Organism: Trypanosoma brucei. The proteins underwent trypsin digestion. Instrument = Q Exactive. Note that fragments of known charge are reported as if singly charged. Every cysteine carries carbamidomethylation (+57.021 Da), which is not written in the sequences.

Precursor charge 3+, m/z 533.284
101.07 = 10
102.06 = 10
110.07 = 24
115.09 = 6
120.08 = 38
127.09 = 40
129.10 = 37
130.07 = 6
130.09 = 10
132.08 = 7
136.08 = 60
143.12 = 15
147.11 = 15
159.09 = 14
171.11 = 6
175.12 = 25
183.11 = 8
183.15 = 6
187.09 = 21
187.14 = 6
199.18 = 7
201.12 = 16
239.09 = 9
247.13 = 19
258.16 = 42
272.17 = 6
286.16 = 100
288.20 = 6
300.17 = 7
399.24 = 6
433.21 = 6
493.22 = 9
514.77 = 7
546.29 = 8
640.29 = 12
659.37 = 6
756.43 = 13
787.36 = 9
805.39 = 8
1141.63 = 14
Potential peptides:
1. GLEAEKDVPLEELR - good
Elemental formula: C69H116N18O25
Intensity explained: 14%
Bond coverage: 6 of 13
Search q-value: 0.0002
Source protein: Bromo domain-containing protein (Tb10.6k15.3240, Q38AM1)
Organism: Trypanosoma brucei
Peak assignments: 175.12 (y1+) | 143.12 (a2+) | 756.43 (y6+) | 102.06 (imm. E) | 546.29 (y4+) | 171.11 (b2+) | 659.37 (y5+) | 399.24 (y3-H2O+) | 288.20 (y2+)